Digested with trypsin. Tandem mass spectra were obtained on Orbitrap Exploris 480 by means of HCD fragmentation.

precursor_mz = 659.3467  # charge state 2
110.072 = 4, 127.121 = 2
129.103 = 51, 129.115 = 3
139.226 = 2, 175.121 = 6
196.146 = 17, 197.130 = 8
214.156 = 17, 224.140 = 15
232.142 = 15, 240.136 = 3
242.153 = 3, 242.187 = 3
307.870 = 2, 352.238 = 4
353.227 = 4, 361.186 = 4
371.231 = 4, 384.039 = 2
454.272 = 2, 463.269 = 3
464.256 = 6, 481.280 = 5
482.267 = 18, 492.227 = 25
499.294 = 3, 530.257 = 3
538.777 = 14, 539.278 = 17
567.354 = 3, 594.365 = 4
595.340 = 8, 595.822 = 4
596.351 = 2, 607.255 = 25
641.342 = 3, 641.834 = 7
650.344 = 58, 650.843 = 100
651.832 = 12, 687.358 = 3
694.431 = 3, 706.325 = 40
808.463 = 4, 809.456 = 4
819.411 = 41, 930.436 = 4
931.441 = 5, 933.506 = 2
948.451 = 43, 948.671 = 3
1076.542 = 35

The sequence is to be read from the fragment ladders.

Precursor: m/z 659.3467; charge: 2+; neutral mass: 1316.679 Da.

From a start of water plus a proton (19.018), the y ions read from the C-terminal end:
y1 175.121: +156.103 = R
y2 232.142: +57.021 = G
y3 361.186: +129.044 = E
y4 492.227: +131.041 = M
y5 607.255: +115.028 = D
y6 706.325: +99.070 = V
y7 819.411: +113.086 = L/I
y8 948.451: +129.040 = E
y9 1076.542: +128.091 = K
Delta (MH+ - last y): 241.14 = a gap (could be L/I + Q, in either order)

Reading the b ions from the N-terminus, with a proton (1.007) as the start:
b2 242.153: +241.146 = a gap (could be L/I + Q, in either order)
b4 499.294: +257.141 = a gap (could be E + K, or R + T, in either order)

Reading, N- to C-terminus: <gap 241.146>KELVDMEGR (unresolved stretches are given as masses). I and L are not distinguished.

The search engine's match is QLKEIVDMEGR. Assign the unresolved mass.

241.146: QL, 241.143 by calculation
The whole peptide comes to 1316.676 Da, against 1316.679 measured.

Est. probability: 99%
Fragment assignments: 175.121 y1 +R | 232.142 y2 +G | 361.186 y3 +E | 492.227 y4 +M | 607.255 y5 +D | 706.325 y6 +V | 819.411 y7 +I | 948.451 y8 +E | 1076.542 y9 +K | 538.777 y9^2+ | 242.153 b2 +QL | 499.294 b4 +KE | 930.436 y8-H2O | 530.257 y9-NH3^2+ | 224.140 b2-H2O | 352.238 b3-H2O | 481.280 b4-H2O | 482.267 b4-NH3 | 594.365 b5-H2O | 808.463 b7-H2O | 809.456 b7-NH3 | 214.156 a2 | 650.344 p-H2O^2+ | 650.843 p-NH3^2+ | 242.187 int. LK | 371.231 int. LKE | 129.115 Imm-R | 539.278 y9^2+ isotope